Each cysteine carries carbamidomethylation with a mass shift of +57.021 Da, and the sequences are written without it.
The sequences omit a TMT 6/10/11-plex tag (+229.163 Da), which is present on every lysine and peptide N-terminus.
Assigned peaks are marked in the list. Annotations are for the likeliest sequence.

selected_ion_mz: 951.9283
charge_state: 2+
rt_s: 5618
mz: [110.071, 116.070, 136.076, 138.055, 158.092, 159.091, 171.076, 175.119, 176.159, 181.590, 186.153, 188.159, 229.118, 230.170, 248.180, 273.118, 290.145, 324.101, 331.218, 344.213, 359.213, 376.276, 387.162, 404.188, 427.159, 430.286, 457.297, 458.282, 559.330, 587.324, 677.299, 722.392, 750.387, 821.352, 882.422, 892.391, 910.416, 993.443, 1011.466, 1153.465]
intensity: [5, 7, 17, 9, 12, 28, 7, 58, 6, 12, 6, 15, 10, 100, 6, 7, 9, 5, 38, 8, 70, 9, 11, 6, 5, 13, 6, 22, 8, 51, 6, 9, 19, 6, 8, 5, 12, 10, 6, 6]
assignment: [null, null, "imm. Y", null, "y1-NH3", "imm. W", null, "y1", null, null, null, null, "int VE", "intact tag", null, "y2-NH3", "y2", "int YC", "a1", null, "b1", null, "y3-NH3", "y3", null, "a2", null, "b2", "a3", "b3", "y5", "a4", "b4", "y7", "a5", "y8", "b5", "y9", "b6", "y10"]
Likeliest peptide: EVEYCTASGSWNDR
Posterior probability: 99%
Alternative assignments: none found
Mods: only the fixed ones
Molecular formula: C77[13C]4H120N21[15N]O29S
Monoisotopic mass: 1901.8417 Da
Matched intensity: 85%
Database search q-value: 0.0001
Precursor neutral mass: 1901.842 Da
Residues the ladder does not order: S8-G9, S10-W11

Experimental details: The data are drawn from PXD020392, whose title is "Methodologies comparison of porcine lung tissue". The sample is from Sus scrofa domesticus. Recorded for this sample: material: lung tissue; tmt mix: control and hydrogen sulfide inhalation lung samples; fraction: fraction 4. The protease used was trypsin. Instrument: Orbitrap Fusion Lumos; fragmentation: HCD.